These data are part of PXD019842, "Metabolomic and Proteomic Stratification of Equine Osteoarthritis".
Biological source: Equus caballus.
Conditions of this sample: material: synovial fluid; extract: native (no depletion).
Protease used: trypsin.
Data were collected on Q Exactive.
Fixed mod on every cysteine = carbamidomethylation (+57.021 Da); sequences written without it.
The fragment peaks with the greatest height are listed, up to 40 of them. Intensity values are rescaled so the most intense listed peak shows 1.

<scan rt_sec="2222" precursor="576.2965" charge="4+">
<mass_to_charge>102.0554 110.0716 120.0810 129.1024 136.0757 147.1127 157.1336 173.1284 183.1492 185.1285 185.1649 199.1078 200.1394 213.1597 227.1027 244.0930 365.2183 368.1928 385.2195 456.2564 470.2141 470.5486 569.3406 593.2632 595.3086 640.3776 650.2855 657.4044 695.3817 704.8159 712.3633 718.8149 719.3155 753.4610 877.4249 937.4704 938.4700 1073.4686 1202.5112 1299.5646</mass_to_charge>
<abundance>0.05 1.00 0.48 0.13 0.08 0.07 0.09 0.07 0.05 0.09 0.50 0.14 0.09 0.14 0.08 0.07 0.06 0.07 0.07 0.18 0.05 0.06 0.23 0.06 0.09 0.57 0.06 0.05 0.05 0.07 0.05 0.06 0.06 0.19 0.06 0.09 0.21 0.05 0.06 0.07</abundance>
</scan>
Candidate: LPESERLPCSENHLALALN(-nh3)R 0.40; something else 0.60
Neutral mass: 2301.157 Da
Identified fragments: y3 at 385.2195, y4 at 456.2564, y5 at 569.3406, y6 at 640.3776, y7 at 753.4610, y16 2+ at 938.4700, b6 at 712.3633, y3-NH3 at 368.1928, a2 at 183.1492, int LA-CO at 157.1336, int LA at 185.1285, int PE-CO at 199.1078, int PE at 227.1027, int EN at 244.0930, immonium E at 102.0554, immonium H at 110.0716